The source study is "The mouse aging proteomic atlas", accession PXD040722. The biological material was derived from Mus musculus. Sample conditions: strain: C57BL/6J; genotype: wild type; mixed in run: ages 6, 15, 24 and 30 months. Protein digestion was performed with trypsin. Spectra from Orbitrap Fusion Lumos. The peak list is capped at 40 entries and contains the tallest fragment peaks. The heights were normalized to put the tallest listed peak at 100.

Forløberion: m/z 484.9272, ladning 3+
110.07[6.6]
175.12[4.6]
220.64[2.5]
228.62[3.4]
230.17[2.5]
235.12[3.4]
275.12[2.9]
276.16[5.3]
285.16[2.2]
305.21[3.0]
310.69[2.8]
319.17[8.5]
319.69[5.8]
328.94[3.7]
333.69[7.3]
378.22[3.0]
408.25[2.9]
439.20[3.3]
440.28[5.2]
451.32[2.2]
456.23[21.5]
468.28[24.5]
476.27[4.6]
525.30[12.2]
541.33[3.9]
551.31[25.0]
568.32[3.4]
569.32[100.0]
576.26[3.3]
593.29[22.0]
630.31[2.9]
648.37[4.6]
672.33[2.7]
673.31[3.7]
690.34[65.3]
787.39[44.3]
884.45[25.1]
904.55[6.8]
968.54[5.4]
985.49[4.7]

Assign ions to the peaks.
175.12 [y1], 319.17 [y3], 456.23 [y4], 228.62 [y4^2], 593.29 [y5], 690.34 [y6], 787.39 [y7], 884.45 [y8], 985.49 [y9], 468.28 [b1], 569.32 [b2], 439.20 [y4-17], 576.26 [y5-17], 672.33 [y6-18], 673.31 [y6-17], 551.31 [b2-18], 648.37 [b3-18], 440.28 [a1], 541.33 [a2], 235.12 [int PH], 275.12 [int HH], 110.07 [imm. H], 305.21 [whole tag]

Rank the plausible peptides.
[TMTpro]-YTPPPHHSGR, probability 99%

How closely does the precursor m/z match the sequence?
theoretical_mz=484.9271; error=+0.2 ppm.

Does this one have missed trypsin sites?
Count: 0.

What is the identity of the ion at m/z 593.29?
m/z: 593.29 | Ion: y5 | Description: the last 5 residues (HHSGR), charge 1+